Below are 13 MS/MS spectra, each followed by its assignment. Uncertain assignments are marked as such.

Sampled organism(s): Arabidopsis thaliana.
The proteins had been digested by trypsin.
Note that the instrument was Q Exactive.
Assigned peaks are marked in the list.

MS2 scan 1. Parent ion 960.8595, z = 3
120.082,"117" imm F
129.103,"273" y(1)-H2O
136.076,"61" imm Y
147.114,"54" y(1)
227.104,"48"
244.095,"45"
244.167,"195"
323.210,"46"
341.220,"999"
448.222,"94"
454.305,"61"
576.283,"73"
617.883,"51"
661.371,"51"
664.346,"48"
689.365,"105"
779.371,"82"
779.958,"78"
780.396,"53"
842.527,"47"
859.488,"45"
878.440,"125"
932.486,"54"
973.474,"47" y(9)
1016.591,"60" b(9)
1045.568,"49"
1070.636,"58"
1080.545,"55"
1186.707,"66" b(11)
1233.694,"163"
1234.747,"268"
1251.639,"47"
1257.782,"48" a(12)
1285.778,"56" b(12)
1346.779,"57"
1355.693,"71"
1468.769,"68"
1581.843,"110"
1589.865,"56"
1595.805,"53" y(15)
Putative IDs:
* RVIVQVSYAIGVPEPLSVFVDSYGTGK (60%)
* anything else (40%)

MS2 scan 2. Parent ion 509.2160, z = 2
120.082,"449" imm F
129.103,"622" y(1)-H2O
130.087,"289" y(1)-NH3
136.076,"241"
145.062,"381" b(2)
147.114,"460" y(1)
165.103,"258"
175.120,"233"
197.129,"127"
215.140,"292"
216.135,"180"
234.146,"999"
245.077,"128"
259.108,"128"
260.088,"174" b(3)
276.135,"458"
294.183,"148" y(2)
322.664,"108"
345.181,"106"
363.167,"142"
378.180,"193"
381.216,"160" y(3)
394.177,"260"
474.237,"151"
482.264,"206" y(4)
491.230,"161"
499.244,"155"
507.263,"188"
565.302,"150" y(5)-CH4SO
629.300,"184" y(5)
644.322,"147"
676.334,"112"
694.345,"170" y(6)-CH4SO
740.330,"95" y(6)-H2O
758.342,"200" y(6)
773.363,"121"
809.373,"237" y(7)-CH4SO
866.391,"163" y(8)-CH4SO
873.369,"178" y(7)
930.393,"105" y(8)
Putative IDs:
* SGDEM[Oxidation]TSFK (99%)
Monoisotopic mass: 1016.4121 Da
Precursor error: +5.3 ppm
Intensity explained: 47%
Bond coverage: 8 of 8

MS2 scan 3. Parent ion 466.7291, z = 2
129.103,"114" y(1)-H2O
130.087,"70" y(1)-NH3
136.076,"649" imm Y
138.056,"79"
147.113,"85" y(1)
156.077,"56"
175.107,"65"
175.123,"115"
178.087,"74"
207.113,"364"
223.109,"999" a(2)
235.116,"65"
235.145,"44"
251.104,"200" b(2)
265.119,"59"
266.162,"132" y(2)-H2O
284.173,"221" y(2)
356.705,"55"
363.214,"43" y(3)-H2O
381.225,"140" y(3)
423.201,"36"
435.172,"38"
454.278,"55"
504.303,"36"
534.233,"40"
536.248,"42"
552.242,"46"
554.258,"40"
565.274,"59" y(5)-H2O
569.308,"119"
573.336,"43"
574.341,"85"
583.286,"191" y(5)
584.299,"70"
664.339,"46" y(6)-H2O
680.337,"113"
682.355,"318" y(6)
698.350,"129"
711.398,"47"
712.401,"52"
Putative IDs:
* SYVDSPHK (99%)
Monoisotopic mass: 931.4399 Da
Precursor error: +4.0 ppm
Intensity explained: 62%
Bond coverage: 5 of 7

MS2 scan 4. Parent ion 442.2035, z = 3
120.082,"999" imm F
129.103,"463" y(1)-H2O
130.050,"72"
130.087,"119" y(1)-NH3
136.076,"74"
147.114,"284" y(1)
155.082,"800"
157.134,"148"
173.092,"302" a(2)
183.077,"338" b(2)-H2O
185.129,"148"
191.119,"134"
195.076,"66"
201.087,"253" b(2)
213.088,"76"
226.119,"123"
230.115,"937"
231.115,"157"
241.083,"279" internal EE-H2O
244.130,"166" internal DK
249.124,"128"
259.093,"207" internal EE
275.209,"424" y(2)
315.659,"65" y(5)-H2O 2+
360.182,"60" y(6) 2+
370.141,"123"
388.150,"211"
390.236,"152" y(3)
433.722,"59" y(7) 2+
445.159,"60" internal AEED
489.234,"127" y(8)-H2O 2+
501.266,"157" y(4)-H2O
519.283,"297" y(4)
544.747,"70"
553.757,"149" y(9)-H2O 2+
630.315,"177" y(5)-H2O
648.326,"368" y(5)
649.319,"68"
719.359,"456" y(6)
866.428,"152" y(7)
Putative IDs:
* EAEEFAEEDKK (99%)
Monoisotopic mass: 1323.5830 Da
Precursor error: +4.2 ppm
Intensity explained: 65%
Bond coverage: 8 of 10

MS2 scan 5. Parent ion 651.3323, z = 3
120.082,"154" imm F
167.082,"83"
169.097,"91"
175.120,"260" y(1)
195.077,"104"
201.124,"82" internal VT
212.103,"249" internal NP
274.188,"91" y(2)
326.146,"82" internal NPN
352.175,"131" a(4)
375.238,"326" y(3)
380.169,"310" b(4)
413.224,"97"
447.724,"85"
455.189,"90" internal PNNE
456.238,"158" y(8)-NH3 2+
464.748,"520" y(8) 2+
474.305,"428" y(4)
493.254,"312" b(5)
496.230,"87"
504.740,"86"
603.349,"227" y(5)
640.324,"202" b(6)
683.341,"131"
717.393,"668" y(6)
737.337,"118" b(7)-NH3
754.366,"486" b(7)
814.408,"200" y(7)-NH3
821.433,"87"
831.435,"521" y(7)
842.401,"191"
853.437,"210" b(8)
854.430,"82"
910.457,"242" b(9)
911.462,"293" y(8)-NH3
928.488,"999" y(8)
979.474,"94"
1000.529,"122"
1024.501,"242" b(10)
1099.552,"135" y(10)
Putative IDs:
* ANGHIFNVGNPNNEVTVR (99%)
Monoisotopic mass: 1950.9660 Da
Precursor error: +4.6 ppm
Intensity explained: 85%
Bond coverage: 14 of 17

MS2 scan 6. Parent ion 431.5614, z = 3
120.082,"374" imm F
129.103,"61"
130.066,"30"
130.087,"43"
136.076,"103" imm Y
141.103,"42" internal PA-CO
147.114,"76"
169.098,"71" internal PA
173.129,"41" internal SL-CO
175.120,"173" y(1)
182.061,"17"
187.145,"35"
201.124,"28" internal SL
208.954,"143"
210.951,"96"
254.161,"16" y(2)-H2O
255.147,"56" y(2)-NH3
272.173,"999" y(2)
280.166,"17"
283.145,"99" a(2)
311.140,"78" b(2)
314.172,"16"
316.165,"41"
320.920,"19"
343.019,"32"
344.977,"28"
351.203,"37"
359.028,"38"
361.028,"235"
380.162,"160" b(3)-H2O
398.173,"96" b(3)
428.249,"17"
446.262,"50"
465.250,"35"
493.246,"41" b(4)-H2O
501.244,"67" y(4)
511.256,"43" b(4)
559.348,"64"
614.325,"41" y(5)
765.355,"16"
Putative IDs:
* FYSLPALNDPR (99%)
Monoisotopic mass: 1291.6561 Da
Precursor error: +4.9 ppm
Intensity explained: 69%
Bond coverage: 7 of 10

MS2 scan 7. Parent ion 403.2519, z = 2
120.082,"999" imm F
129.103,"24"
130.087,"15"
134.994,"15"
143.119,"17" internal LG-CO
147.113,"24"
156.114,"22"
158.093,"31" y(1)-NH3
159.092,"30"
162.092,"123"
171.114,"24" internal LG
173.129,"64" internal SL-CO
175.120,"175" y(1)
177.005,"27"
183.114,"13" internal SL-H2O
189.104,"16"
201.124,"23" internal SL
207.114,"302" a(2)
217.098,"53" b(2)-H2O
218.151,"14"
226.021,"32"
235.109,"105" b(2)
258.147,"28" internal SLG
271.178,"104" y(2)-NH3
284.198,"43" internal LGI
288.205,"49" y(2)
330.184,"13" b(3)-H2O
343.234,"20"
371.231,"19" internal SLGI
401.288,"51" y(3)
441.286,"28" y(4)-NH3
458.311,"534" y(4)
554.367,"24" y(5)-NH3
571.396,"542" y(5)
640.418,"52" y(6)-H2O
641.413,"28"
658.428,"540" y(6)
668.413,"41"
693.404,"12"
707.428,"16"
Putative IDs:
* FSLGIIR (99%)
Monoisotopic mass: 804.4858 Da
Precursor error: +4.3 ppm
Intensity explained: 89%
Bond coverage: 6 of 6

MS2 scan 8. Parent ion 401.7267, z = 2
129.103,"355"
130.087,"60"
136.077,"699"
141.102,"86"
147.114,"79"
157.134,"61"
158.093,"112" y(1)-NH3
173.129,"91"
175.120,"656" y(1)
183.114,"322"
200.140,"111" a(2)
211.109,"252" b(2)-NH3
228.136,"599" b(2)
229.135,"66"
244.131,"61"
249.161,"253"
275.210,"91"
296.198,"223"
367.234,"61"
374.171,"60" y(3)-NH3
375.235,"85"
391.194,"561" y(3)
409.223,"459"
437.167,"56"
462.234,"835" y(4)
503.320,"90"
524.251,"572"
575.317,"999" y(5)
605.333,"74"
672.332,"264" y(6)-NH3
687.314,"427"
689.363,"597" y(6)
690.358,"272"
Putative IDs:
* LNLASER (99%)
Monoisotopic mass: 801.4345 Da
Precursor error: +5.5 ppm
Intensity explained: 53%
Bond coverage: 5 of 6

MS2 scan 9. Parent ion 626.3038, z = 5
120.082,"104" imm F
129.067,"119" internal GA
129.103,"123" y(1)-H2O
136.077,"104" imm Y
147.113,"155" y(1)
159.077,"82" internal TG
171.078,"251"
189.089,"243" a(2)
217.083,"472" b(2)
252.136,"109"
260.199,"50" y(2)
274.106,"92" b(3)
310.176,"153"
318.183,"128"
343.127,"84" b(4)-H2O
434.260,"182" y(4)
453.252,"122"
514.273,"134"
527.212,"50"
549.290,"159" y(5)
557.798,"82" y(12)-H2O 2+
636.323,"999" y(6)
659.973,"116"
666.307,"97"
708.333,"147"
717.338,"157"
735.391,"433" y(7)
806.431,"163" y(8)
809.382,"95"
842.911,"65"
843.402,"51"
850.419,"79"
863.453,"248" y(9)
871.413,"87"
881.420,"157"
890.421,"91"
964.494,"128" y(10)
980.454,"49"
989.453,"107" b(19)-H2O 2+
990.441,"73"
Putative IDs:
* TDGSTTPAYAHGQHHSIFSPATGAVSDSSLK (90%)
Monoisotopic mass: 3126.4643 Da
Precursor error: +5.9 ppm
Intensity explained: 65%
Bond coverage: 11 of 30

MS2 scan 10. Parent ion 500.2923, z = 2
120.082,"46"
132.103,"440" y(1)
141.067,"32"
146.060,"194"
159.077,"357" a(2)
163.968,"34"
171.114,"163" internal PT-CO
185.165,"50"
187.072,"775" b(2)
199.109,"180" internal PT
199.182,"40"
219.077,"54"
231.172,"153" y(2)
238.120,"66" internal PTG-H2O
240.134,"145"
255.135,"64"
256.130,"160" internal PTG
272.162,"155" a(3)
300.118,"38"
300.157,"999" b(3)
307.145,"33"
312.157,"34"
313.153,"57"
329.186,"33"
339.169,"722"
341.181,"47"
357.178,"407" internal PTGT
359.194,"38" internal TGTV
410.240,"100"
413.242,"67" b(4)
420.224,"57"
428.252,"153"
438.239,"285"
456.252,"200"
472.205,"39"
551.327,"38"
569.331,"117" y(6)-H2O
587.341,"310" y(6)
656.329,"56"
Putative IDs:
* DALIPTGTVI (99%)
Monoisotopic mass: 998.5648 Da
Precursor error: +5.2 ppm
Intensity explained: 63%
Bond coverage: 5 of 9

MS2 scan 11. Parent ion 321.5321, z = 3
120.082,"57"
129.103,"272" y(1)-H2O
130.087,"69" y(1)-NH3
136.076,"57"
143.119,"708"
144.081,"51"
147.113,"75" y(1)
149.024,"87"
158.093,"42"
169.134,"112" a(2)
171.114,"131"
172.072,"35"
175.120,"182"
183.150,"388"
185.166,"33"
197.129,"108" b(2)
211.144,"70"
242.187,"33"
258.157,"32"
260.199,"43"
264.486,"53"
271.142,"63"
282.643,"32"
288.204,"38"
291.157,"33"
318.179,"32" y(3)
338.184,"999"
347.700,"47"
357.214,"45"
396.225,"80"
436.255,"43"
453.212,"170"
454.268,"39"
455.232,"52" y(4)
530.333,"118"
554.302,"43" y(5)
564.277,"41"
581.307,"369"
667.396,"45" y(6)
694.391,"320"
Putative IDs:
* VPVLVHNGK (90%)
Monoisotopic mass: 961.5709 Da
Precursor error: +3.7 ppm
Intensity explained: 15%
Bond coverage: 6 of 8

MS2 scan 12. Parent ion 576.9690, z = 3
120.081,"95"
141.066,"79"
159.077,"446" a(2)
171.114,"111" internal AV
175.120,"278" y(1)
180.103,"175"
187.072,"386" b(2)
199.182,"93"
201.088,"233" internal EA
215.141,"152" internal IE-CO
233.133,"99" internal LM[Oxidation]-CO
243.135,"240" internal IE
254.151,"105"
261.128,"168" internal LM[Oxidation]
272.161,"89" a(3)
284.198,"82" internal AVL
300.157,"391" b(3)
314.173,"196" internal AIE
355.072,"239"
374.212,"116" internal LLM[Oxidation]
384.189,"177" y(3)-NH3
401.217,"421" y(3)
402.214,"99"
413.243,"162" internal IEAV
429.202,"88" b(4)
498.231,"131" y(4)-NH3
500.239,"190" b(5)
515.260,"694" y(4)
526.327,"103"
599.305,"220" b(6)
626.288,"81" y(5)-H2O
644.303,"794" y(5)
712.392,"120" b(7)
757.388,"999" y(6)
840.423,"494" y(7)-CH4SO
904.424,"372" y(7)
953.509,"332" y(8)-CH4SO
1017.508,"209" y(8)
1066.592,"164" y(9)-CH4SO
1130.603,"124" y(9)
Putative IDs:
* DAIEAVLLM[Oxidation]IENPER (99%)
Monoisotopic mass: 1727.8764 Da
Precursor error: +5.1 ppm
Intensity explained: 90%
Bond coverage: 12 of 14

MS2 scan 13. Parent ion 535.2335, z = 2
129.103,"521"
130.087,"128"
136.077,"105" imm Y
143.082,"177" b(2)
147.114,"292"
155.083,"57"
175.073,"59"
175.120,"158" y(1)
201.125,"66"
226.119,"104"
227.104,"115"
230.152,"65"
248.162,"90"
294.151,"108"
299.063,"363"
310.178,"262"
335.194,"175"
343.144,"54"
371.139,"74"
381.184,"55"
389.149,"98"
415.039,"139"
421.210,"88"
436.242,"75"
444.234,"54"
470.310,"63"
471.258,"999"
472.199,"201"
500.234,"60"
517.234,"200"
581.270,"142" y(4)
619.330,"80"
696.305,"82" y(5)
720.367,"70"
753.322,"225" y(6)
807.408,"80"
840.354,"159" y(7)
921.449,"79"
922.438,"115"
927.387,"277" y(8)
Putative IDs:
* AASSGDQYDR (99%)
Monoisotopic mass: 1068.4472 Da
Precursor error: +4.9 ppm
Intensity explained: 21%
Bond coverage: 6 of 9